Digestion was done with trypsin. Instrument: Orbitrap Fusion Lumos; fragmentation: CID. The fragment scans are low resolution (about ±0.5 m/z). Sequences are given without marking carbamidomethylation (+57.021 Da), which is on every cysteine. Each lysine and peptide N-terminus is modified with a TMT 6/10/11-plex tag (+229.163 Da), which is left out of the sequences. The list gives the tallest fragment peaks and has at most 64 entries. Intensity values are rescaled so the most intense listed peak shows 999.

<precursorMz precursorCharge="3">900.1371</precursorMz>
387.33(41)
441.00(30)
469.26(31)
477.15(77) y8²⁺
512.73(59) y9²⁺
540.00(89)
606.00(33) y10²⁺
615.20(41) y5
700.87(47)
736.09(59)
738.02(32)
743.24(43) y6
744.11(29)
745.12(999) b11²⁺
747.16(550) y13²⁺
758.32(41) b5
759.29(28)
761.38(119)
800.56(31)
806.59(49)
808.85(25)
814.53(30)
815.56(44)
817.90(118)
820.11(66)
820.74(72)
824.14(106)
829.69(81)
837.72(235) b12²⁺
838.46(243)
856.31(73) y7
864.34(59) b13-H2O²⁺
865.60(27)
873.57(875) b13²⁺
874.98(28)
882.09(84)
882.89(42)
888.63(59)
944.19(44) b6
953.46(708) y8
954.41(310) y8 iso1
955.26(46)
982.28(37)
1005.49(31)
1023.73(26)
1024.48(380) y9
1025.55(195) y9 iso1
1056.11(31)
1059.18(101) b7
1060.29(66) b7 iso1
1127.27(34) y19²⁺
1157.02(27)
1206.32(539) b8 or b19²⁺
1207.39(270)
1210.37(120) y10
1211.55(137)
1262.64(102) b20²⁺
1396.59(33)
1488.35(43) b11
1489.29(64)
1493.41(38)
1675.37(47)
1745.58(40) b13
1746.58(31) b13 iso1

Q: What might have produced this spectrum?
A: NTGQQWDFPNAWAPLQDLVIR 99%

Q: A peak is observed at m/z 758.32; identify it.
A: m/z 758.32 is identified as b5, representing the first 5 residues (NTGQQ), charge 1+.